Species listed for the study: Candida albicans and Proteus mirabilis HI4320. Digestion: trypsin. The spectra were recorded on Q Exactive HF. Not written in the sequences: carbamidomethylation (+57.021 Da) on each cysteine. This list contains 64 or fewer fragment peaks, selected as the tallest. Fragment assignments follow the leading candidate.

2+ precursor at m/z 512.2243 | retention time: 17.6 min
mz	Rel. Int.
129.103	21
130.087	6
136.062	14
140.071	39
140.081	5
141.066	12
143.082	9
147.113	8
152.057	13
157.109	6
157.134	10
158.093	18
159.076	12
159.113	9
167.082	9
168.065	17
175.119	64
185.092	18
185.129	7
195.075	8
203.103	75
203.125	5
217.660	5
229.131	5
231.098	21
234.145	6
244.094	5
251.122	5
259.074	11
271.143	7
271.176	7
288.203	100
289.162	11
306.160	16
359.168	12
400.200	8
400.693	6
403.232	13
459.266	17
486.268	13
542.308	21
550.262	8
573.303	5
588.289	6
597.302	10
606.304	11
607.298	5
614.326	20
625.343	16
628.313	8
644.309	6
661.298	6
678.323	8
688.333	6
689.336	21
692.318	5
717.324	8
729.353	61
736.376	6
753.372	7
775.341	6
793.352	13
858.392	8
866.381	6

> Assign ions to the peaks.
175.119: y1, 288.203: y2, 403.232: y3, 550.262: y4, 678.323: y5, 793.352: y6, 231.098: b2, 157.109: y1-H2O, 158.093: y1-NH3, 271.176: y2-NH3, 486.268: y4-CH4SO, 614.326: y5-CH4SO, 661.298: y5-NH3, 729.353: y6-CH4SO, 775.341: y6-H2O, 858.392: y7-CH4SO, 203.103: a2

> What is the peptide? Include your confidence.
TEDQM(+15.99)DLR (0.99)

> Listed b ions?
b2.

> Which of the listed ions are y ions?
y1, y2, y3, y4, y5 and y6.

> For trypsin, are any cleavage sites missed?
Count: 0.

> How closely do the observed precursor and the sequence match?
Computed m/z 512.2242, giving +0.2 ppm error.